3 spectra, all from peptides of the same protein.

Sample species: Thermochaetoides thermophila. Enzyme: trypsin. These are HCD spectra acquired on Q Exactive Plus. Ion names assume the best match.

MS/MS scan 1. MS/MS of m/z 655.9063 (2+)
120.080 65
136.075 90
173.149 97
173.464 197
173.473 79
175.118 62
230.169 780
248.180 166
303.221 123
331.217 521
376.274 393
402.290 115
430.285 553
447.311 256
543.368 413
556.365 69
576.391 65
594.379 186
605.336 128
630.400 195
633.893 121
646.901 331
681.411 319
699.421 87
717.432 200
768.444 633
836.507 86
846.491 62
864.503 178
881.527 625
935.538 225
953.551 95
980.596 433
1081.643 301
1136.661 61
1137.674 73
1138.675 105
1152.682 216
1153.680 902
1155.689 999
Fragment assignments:
- cleaved tag, 230.169
- y5, 768.444
- y6, 881.527
- b2, 430.285
- b1, 331.217
- y7, 980.596
- b3, 543.368
- y1, 376.274
- parent-H2O++, 646.901
- y4, 681.411
- y2, 447.311
- b7, 935.538
- b5, 717.432
- b4, 630.400
- y3, 594.379
- b6, 864.503
- a1, 303.221
- a2, 402.290
- b5-H2O, 699.421
- a6, 836.507
- Imm-F, 120.080
- b6-H2O, 846.491
Candidate: [TMT6plex]-TVLSSFAK[TMT6plex] (confident)

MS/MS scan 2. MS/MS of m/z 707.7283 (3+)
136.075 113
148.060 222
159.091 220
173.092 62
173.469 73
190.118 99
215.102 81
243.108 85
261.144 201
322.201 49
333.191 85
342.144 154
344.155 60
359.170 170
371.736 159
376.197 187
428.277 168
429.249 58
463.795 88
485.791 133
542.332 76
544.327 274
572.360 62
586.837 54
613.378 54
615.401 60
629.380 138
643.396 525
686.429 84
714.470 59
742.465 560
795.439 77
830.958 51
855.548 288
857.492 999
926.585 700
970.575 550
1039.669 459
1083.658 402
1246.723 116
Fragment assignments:
- b6, 857.492
- b5, 742.465
- b7, 970.575
- b4, 643.396
- b8, 1083.658
- b3, 544.327
- y1, 148.060
- y2, 261.144
- b9, 1246.723
- Imm-Y, 136.075
- NQ internal, 243.108
- VD internal, 215.102
- TNQ internal, 344.155
- a4, 615.401
- a5, 714.470
Candidate: [TMT6plex]-LSNVVDLLYTNQASLLE (probable)

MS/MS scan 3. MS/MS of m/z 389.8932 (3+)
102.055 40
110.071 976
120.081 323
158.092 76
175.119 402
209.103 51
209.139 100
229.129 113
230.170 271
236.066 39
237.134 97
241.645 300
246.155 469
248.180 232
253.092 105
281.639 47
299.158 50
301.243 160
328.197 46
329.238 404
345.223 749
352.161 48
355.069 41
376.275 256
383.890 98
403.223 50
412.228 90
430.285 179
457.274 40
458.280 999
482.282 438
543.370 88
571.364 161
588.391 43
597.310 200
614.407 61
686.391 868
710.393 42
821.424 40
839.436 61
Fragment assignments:
- b2, 458.280
- Imm-H, 110.071
- b4, 686.391
- y3, 345.223
- y2, 246.155
- y4, 482.282
- b1, 329.238
- y1, 175.119
- y4++, 241.645
- cleaved tag, 230.170
- y5, 597.310
- a2, 430.285
- b3, 571.364
- a1, 301.243
- y2-NH3, 229.129
- DH internal, 253.092
- HV-CO internal, 209.139
- parent-H2O+++, 383.890
- HV internal, 237.134
- b5++, 412.228
- a3, 543.370
- y1-NH3, 158.092
- y7, 839.436
- y5++, 299.158
- b5-H2O++, 403.223
- DHV internal, 352.161
- y3-NH3, 328.197
- y6, 710.393
- y7-H2O, 821.424
- Imm-E, 102.055
Candidate: [TMT6plex]-VEIDHVAR (confident)

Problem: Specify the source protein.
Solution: PCI domain-containing protein (CTHT_0005900, G0RY95, Chaetomium thermophilum).

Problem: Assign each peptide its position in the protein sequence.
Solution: TVLSSFAK (75-82), VEIDHVAR (345-352), LSNVVDLLYTNQASLLE (407-423).

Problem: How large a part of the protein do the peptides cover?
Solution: Of 423 residues, they cover 33 (8%).